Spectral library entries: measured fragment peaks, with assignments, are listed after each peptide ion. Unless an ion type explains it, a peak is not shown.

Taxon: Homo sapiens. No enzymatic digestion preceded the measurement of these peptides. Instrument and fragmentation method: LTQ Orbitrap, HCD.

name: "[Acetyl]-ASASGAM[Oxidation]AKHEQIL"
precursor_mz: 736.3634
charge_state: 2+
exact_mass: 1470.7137
mass: [159.076,183.076,201.086,245.185,246.107,254.112,258.107,272.123,341.144,355.232,359.154,398.165,416.177,487.213,550.243,605.267,614.272,639.346,670.814,679.831,704.362,727.351,767.437,838.477,921.517,952.424,985.507,1035.482,1049.572,1056.552,1099.476,1113.566,1136.603,1200.600]
rel: [0.13,0.33,0.53,0.14,0.10,0.82,0.12,0.63,0.12,0.10,0.19,0.39,0.14,0.25,0.31,0.12,1.00,0.28,0.23,0.14,0.43,0.11,0.16,0.20,0.10,0.12,0.20,0.09,0.19,0.10,0.17,0.32,0.19,0.35]
assignment: ["int. SA","b2-H2O","b2","y2","int. SAS","b3-H2O","int. EQ","b3","b4-H2O","y3-H2O","b4","b5-H2O","b5","b6","b11^2+","b12-H2O^2+","b12^2+","y5","b13^2+","y13^2+","parent-CH4SO^2+","parent-H2O^2+","y6","y7","y8-CH4SO","b10-H2O","y8","b11-CH4SO","y10-CH4SO","y9","b11","y10","y11-CH4SO","y11"]
Chance of being right: 99%

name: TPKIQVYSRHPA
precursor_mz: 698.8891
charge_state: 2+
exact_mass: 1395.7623
mass: [110.070,136.075,171.112,187.107,199.107,226.154,309.191,324.165,327.201,412.289,422.273,440.284,480.265,537.305,567.298,568.345,599.836,605.836,639.850,648.363,667.408,689.880,690.377,730.360,829.428,940.461,957.486,1070.568,1073.605,1182.666,1198.661,1210.662]
rel: [0.09,0.07,0.18,0.45,0.11,0.22,0.11,0.08,0.36,0.06,0.06,0.24,0.05,0.06,0.14,0.08,0.37,0.16,0.06,0.40,0.10,0.07,0.14,0.44,0.40,0.11,1.00,0.64,0.11,0.05,0.21,0.28]
assignment: ["imm H","imm Y","a2","y2","b2","int. PK","b3-H2O","y3","b3","a4","b4-H2O","b4","y4","b9^2+","y5","b5","y10^2+","b10^2+","y11-NH3^2+","y11^2+","b6","parent-H2O^2+","parent-NH3^2+","y6","y7","y8-NH3","y8","y9","b9","a10","y10","b10"]
Chance of being right: 99%

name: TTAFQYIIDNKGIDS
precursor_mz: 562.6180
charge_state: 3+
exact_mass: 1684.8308
mass: [120.080,136.075,175.107,185.091,201.122,203.065,203.101,221.075,229.117,243.144,256.128,274.139,276.133,347.170,393.211,415.192,421.207,439.196,471.255,519.274,531.256,549.265,633.318,684.332,694.318,712.328,730.333,748.344,843.416,861.428,974.505]
rel: [0.34,1.00,0.17,0.16,0.10,0.14,0.14,0.26,0.11,0.11,0.21,0.16,0.22,0.20,0.11,0.09,0.15,0.09,0.09,0.16,0.16,0.32,0.42,0.12,0.34,0.41,0.10,0.77,0.16,0.99,0.11]
assignment: ["imm F","imm Y","a2","b2-H2O","int. ID-CO","y2-H2O","b2","y2","int. ID","int. NK","b3-H2O","b3","int. FQ","int. AFQ","a4","int. DNKG","b4","int. FQY","int. IDNK","y5","b5-H2O","b5","y6","a6","b6-H2O","b6","y7-H2O","y7","y8-H2O","y8","y9"]
Chance of being right: 99%

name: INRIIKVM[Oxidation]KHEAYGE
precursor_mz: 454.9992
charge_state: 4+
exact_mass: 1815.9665
mass: [110.071,130.049,136.075,148.060,187.070,205.081,384.233,483.948,497.318,538.304,538.635,557.309,610.401,616.374,725.419,725.919,738.494]
rel: [0.09,0.85,1.00,0.49,0.39,0.23,0.10,0.25,0.16,0.11,0.13,0.27,0.23,0.09,0.10,0.11,0.15]
assignment: ["imm H","y1-H2O","imm Y","y1","y2-H2O","y2","b3","b12^3+","b4","b13^3+","b13^3+ iso1","b14^3+","b5","b10-H2O^2+","b12^2+","b12^2+ iso1","b6"]
Chance of being right: 99%